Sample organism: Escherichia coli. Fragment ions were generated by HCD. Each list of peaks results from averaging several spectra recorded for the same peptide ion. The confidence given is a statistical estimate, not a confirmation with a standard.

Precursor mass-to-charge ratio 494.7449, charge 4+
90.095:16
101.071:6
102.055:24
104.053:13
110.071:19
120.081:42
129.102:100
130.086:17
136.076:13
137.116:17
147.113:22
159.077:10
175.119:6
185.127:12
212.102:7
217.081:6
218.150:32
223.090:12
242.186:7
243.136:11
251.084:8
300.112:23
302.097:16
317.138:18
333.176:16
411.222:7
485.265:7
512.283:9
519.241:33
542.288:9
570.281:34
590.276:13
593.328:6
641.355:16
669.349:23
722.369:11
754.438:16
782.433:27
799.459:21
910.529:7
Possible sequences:
* C(+57.02)RPVGVLKMTDEAGEDAK, probability 99%
Mods: carbamidomethylation on C1
Chemical formula: C81H138N24O29S2
Cleavages seen: 10 of 17
Source protein: Inorganic pyrophosphatase (ppa, P0A7A9)
Protein's organism: Escherichia coli
Residues the ladder does not order: C1-R2, P3-G5, M9-E12, G14-E15
Assigned peaks: y1 147.113 | y2 218.150 | y3 333.176 | y5 519.241 | y6 590.276 | b2 317.138 | b5 570.281 | b6 669.349 | b7 782.433 | b8 910.529 | y1-H2O 129.102 | y1-NH3 130.086 | b2-NH3 300.112 | b9-H2O^2+ 512.283 | a5 542.288 | a6 641.355 | a7 754.438 | int(TD) 217.081 | int(LK) 242.186 | int(GED) 302.097 | immonium E 102.055 | immonium M 104.053